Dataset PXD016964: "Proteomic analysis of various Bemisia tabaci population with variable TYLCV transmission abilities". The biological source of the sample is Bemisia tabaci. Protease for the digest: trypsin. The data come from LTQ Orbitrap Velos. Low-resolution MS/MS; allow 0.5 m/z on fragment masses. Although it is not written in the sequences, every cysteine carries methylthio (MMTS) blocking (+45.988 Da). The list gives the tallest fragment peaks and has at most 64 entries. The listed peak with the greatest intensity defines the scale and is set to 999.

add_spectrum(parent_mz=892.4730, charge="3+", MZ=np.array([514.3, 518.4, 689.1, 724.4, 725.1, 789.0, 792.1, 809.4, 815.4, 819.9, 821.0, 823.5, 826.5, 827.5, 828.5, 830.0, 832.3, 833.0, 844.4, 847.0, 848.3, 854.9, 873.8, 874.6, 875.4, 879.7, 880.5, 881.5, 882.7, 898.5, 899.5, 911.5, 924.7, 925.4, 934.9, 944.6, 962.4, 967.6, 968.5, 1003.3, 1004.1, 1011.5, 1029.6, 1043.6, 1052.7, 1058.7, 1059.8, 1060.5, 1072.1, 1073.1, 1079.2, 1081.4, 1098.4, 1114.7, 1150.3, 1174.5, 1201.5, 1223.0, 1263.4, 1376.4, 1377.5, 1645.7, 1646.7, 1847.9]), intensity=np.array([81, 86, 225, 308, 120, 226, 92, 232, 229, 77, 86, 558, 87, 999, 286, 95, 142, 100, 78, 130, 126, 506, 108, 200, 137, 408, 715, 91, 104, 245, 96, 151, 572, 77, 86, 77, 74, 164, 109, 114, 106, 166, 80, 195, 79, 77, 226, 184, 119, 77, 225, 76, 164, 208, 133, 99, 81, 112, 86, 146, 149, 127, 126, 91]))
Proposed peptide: WRVEPM[+15.9949]VN[+0.9840]YALKGDLGLVVASANR
Certainty: 30%
Also possible: WRVEPM[+15.9949]VNYALKGDLGLVVASANR isolated at M+1 [20%]
Either deamidation, or the instrument picked a heavier isotope.
Observed mass: 2674.397 Da
Ion assignments for the leading candidate:
518.4	y5
1114.7	y11
823.5	y16 2+
815.4	b6
1029.6	b8
1263.4	b10
689.1	b11 2+
1011.5	b8-H2O
1174.5	b9-H2O
830.0	b14-H2O 2+